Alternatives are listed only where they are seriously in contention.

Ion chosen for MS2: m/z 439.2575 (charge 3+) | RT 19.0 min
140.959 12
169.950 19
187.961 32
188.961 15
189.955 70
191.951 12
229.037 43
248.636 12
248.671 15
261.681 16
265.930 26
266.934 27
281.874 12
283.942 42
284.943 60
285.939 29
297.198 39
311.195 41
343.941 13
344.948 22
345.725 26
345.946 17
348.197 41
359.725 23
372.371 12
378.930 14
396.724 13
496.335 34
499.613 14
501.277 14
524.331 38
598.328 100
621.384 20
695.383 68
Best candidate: RKPAAPPPSPAAR 0.90
Mods: none | Monoisotopic mass: 1314.7521 Da | Taxon: Homo sapiens | Order taken from the database: R1-A5, S9-R13
Fragment assignments:
598.328	y6
695.383	y7
311.195	b6^2
348.197	y7^2
524.331	b5
496.335	a5
359.725	b7^2
621.384	b6
501.277	y5
396.724	y8^2

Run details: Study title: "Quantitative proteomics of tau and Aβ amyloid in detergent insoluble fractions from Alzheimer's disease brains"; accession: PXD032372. The sample was sourced from Homo sapiens. Proteolysis was carried out with trypsin. Instrument: Orbitrap Eclipse (fragmentation by HCD).